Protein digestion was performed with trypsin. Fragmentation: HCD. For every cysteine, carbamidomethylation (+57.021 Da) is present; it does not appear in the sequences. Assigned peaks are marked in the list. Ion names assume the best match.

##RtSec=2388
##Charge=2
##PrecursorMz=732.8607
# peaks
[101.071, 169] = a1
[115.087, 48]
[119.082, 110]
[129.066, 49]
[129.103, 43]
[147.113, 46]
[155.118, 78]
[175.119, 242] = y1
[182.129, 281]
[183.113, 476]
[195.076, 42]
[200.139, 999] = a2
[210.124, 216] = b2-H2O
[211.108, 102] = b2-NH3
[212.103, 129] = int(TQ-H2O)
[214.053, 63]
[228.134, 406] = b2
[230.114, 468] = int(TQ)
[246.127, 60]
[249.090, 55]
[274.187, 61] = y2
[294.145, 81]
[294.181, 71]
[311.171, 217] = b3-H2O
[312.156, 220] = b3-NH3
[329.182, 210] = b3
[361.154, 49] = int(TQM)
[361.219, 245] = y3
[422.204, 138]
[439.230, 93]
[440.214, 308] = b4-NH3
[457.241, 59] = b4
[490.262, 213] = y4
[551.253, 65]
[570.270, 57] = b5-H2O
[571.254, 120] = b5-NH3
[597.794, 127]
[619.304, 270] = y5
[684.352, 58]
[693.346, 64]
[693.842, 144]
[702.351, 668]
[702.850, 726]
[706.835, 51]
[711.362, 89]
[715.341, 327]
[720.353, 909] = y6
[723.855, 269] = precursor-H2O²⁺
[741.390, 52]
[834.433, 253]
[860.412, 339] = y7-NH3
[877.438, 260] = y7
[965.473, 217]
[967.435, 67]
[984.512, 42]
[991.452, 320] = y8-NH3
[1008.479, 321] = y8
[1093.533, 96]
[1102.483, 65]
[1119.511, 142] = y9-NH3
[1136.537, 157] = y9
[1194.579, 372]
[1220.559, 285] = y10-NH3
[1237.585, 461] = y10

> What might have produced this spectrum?
QVTQMR[+0.9840]TEESVR
Probability: 0.99
Also possible: n/a